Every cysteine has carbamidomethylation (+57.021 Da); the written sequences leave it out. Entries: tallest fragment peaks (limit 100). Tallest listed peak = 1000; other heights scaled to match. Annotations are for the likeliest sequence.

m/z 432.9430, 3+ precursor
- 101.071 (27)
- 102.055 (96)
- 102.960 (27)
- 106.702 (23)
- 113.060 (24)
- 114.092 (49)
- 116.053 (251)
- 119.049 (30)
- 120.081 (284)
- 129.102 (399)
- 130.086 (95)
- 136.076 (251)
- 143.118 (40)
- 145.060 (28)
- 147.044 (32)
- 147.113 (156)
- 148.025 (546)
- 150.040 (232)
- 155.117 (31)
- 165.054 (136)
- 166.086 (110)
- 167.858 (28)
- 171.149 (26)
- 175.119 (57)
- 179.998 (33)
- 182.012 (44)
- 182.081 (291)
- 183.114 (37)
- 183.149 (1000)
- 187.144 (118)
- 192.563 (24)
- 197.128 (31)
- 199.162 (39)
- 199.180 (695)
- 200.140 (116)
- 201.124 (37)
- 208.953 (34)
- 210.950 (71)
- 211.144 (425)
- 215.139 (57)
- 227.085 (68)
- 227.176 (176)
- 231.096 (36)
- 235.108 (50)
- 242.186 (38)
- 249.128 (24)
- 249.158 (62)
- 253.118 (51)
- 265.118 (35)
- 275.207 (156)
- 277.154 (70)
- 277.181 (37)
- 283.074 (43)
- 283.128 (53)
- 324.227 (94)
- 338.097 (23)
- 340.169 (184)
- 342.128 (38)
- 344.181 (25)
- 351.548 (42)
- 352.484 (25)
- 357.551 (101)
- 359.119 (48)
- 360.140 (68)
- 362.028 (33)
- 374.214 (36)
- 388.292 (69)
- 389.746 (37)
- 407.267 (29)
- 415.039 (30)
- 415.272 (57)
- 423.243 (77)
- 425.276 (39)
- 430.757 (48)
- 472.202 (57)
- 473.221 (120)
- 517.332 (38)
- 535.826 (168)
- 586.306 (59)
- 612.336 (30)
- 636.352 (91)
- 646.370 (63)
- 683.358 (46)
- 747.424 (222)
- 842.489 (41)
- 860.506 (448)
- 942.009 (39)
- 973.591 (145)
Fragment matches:
147.113 → y1 +K
275.207 → y2 +K
388.292 → y3 +I
517.332 → y4 +E
646.370 → y5 +E
747.424 → y6 +T
374.214 → y6++
860.506 → y7 +L
430.757 → y7++
973.591 → y8 +I
535.826 → y9++ +P
357.551 → y9+++
227.176 → b2 +IL
324.227 → b3 +P
129.102 → y1-H2O
130.086 → y1-NH3
842.489 → y7-H2O
199.180 → a2
342.128 → internal-TEE-H2O
344.181 → internal-LTE
360.140 → internal-TEE
425.276 → internal-PILT
473.221 → internal-LTEE
683.358 → internal-PILTEE
102.055 → E immonium
Sequences that fit:
  ILPILTEEIKK, high
Formula: C61H109N13O17; Error: +0.6 ppm; Bonds covered: 9 of 10; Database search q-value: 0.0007; Precursor neutral mass: 1295.807 Da

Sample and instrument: Protease: trypsin. Instrument used: Q Exactive HF. Fragmentation used: HCD.